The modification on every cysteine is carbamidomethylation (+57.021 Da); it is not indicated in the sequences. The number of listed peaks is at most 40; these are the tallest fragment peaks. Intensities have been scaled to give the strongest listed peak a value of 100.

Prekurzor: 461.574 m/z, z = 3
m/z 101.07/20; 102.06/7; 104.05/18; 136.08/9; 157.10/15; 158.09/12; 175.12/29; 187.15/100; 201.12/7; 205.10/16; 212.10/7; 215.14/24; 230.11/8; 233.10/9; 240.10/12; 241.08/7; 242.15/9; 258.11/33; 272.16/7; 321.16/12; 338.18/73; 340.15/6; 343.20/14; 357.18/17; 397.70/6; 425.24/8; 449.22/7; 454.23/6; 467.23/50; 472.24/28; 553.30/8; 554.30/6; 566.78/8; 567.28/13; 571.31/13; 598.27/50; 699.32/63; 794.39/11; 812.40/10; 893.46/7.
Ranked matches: {"TLQEVLTMEYR": "99%"}
Share of listed intensity explained: 89% | Backbone bonds with an ion: 9 of 10 | Taxon: Homo sapiens | Stretches of unproven order: T1-L2
What each peak is:
* 101.07 = imm Q
* 102.06 = imm E
* 104.05 = imm M
* 136.08 = imm Y
* 158.09 = y1-NH3
* 175.12 = y1
* 187.15 = a2
* 205.10 = internal TM-CO
* 215.14 = b2
* 230.11 = internal QE-CO
* 233.10 = internal TM
* 240.10 = internal QE-H2O
* 242.15 = internal LQ
* 258.11 = internal QE
* 321.16 = y2-NH3
* 338.18 = y2
* 343.20 = b3
* 357.18 = internal QEV
* 397.70 = y6-H2O++
* 449.22 = y3-H2O
* 454.23 = b4-H2O
* 467.23 = y3
* 472.24 = b4
* 553.30 = b5-H2O
* 571.31 = b5
* 598.27 = y4
* 699.32 = y5
* 794.39 = y6-H2O
* 812.40 = y6
* 893.46 = y7-H2O

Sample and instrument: Organism of origin: Homo sapiens. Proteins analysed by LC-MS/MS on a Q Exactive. Recorded for this sample: method: Q Exactive, LC-MS/MS. Proteolytic enzyme: trypsin. Peptides were fragmented with HCD.